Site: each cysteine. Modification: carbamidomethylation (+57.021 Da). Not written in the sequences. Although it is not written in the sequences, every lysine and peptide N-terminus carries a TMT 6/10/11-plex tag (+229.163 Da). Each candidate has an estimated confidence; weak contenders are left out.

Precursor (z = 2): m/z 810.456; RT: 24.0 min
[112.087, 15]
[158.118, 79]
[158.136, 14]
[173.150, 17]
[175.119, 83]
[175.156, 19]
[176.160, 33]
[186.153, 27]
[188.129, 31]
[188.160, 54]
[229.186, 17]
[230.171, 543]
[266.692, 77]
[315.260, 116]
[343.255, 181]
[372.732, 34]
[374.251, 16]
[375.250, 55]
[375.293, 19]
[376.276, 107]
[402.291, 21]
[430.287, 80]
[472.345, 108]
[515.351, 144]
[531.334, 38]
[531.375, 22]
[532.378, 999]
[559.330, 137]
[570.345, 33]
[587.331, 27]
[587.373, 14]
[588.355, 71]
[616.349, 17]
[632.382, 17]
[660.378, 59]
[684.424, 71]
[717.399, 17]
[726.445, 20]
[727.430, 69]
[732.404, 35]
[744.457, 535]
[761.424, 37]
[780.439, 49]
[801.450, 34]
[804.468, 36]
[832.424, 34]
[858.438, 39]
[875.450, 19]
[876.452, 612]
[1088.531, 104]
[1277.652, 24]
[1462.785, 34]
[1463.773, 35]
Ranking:
1) LSETTDPDKR (near certain)
Molecular formula: C63[13C]8H120N16[15N]2O24 | Monoisotopic mass: 1618.8932 Da | Cleavages seen: 8 of 9 | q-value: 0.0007 | Protein: Cysteine--tRNA ligase, cytoplasmic (Cars1, Q9ER72) | Order not shown by the fragments: P7-D8
Peak assignments:
m/z 175.119: y_1
m/z 532.378: y_2
m/z 744.457: y_4
m/z 1277.652: y_9
m/z 343.255: b_1
m/z 430.287: b_2
m/z 559.330: b_3
m/z 660.378: b_4
m/z 761.424: b_5
m/z 876.452: b_6
m/z 1088.531: b_8
m/z 515.351: y_2-NH3
m/z 726.445: y_4-H2O
m/z 727.430: y_4-NH3
m/z 858.438: b_6-H2O
m/z 315.260: a_1
m/z 402.291: a_2
m/z 531.334: a_3
m/z 632.382: a_4
m/z 801.450: precursor-H2O 2+
m/z 570.345: internal PDK
m/z 112.087: immonium R-NH3
m/z 230.171: cleaved tag

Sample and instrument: In terms of species, the sample is from Mus musculus. Sample conditions: strain: C57BL/6 background; material: tibialis anterior muscle; health: mixed: healthy and Duchenne muscular dystrophy models; time: 16 weeks of age; multiplexed genotypes: wild type, mdx, mdx52 (3 mice each); fraction: IEF fraction 47. The digesting enzyme was trypsin. Tandem mass spectra were obtained on Q Exactive by means of HCD fragmentation.